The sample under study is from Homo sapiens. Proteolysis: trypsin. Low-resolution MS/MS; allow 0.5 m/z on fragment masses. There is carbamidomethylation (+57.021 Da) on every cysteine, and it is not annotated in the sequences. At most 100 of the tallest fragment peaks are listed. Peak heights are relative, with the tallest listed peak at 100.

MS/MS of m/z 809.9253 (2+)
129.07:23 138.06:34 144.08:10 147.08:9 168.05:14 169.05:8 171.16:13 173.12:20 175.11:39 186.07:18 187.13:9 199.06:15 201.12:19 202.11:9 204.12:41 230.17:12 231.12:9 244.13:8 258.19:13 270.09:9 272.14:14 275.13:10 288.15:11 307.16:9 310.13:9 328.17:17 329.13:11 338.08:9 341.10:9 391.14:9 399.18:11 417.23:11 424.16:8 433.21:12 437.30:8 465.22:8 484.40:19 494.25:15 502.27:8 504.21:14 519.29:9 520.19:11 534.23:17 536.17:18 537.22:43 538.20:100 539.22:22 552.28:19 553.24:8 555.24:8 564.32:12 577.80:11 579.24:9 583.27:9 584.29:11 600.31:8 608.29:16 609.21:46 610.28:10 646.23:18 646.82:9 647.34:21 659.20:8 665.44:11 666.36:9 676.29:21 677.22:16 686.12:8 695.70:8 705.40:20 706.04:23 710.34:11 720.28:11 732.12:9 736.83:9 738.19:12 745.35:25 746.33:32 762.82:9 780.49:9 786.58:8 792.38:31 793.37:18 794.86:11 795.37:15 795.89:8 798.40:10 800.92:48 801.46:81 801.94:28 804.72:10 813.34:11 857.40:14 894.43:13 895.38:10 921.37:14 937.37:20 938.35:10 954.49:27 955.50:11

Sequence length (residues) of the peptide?
Length: 13 residues.

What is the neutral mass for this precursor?
It is 1617.836 Da, since (m/z − 1.00728) × 2 gives that value.

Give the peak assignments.
175.11 [y1 +R]; 494.25 [y3 +YR]; 720.28 [y5 +PE]; 857.40 [y6 +H]; 954.49 [y7 +P]; 695.70 [y11²⁺]; 328.17 [b3 +EVV]; 465.22 [b4 +H]; 552.28 [b5 +S]; 665.44 [b6 +I]; 310.13 [b3-H2O]; 647.34 [b6-H2O]; 201.12 [a2]; 437.30 [a4]; 800.92 [precursor-H2O²⁺]; 553.24 [b5 13C]; 955.50 [y7 13C]

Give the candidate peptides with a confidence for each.
EVVHSIPHPEYRR - 99%

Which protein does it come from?
Kallikrein-13 (KLK13, Q9UKR3), residues 102 to 114.

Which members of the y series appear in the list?
y1, y3, y5, y6, y7 and y11.

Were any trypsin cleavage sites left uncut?
The chain stayed uncut after R12, which makes 1.

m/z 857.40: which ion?
For m/z 857.40, the assignment is y6: the last 6 residues (HPEYRR), charge 1+.